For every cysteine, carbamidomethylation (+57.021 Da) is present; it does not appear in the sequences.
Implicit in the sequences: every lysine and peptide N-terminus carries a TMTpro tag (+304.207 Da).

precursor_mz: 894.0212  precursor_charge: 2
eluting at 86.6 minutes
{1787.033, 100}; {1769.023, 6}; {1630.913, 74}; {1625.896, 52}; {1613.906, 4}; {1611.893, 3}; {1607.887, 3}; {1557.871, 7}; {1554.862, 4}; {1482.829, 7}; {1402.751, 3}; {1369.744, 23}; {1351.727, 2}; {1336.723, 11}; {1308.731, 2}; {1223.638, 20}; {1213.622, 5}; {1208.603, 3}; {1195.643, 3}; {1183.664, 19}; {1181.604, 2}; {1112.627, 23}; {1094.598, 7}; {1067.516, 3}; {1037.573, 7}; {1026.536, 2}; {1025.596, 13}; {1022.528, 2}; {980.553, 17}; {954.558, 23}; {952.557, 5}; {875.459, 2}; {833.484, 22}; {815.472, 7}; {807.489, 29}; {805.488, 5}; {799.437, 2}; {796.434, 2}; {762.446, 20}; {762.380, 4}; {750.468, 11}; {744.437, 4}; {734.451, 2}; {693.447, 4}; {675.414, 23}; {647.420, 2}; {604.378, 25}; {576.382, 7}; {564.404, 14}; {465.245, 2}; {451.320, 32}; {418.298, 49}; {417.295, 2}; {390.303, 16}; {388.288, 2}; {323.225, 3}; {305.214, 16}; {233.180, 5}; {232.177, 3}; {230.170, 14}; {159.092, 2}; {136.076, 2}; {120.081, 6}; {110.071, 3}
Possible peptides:
#1 LWASAFGGEIK (confidence 99%)
Theoretical neutral mass: 1786.0275 Da | Mass error: +0.2 ppm | Intensity explained: 72% | From protein: Voltage-dependent calcium channel subunit alpha-2/delta-3 (Cacna2d3, Q8CFG5) | Position in protein: 44-54 | Residues whose order the peaks leave open: none
Peak labels: 451.320: y1 | 564.404: y2 | 693.447: y3 | 750.468: y4 | 807.489: y5 | 954.558: y6 | 1025.596: y7 | 1112.627: y8 | 1183.664: y9 | 1369.744: y10 | 418.298: b1 | 604.378: b2 | 675.414: b3 | 762.446: b4 | 833.484: b5 | 980.553: b6 | 1037.573: b7 | 1094.598: b8 | 1223.638: b9 | 1336.723: b10 | 1351.727: y10-H2O | 744.437: b4-H2O | 815.472: b5-H2O | 390.303: a1 | 576.382: a2 | 647.420: a3 | 734.451: a4 | 805.488: a5 | 952.557: a6 | 1195.643: a9 | 1308.731: a10 | 1787.033: prec | 120.081: immonium F | 159.092: immonium W | 305.214: tag ion

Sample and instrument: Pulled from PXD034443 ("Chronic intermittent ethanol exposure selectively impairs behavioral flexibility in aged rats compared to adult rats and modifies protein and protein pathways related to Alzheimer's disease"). Sample organism: Rattus norvegicus. Proteolysis was carried out with trypsin. The instrument used was Q Exactive HF.